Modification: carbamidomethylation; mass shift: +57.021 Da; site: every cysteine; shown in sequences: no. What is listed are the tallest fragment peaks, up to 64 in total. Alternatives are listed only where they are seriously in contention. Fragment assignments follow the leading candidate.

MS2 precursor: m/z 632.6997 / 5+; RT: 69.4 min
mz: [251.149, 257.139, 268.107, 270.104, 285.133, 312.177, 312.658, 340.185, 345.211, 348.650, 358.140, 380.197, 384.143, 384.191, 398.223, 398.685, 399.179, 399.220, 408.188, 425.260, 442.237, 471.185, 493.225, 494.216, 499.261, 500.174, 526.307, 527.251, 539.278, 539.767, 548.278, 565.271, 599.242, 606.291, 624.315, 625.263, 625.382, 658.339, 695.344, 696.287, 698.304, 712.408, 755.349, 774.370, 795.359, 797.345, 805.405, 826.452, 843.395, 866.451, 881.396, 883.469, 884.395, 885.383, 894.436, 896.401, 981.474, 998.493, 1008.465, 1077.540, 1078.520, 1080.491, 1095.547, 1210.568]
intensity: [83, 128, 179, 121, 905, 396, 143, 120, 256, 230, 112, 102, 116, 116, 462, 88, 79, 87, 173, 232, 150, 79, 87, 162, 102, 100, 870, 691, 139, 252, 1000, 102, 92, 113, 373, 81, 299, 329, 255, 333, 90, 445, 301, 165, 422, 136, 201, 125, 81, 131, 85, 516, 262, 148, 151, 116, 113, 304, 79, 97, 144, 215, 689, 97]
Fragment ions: {"y2": 312.177, "y3": 425.260, "y4": 526.307, "y5": 625.382, "y6": 712.408, "y7": 826.452, "y8": 883.469, "y8++": 442.237, "y9": 998.493, "y10": 1095.547, "y10++": 548.278, "y11": 1210.568, "b2": 285.133, "b3": 398.223, "b4": 527.251, "b5": 624.315, "b5++": 312.658, "b6": 755.349, "b7": 884.395, "b8++": 493.225, "y8-NH3": 866.451, "y9-NH3": 981.474, "y10-H2O": 1077.540, "y10-NH3": 1078.520, "y10-H2O++": 539.278, "y10-NH3++": 539.767, "b5-H2O": 606.291, "b15-H2O++": 881.396, "a2": 257.139, "a4": 499.261, "int. HL": 251.149, "int. PDG": 270.104, "int. LEP": 340.185, "int. EPM": 358.140, "int. PDGNS": 471.185, "int. PVCH": 494.216, "int. CHMA": 500.174, "int. PVCHMA": 696.287}
Possible sequences:
1. FHLEPMETPVCHMAVVADPDGNSVTIHR, near certain, 99%
PTMs: only the fixed ones | Theoretical neutral mass: 3158.4736 Da | Explained intensity: 72% | Cleavages seen: 17 of 27 | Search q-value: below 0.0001 | Protein: Putative Lactoylglutathione lyase (NITMOv2_0453, A0A0K2G7P0) | Protein's organism: Nitrospira moscoviensis | Stretches of unproven order: F1-H2, P9-A17, H27-R28

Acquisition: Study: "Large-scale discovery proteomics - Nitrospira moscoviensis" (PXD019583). Species of origin: Nitrospira moscoviensis. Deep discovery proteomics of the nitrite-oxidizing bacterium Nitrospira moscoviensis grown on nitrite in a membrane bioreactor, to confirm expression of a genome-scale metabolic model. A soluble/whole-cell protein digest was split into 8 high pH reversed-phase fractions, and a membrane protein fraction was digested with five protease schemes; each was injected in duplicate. Digestion was done with trypsin. Data acquired on Q Exactive.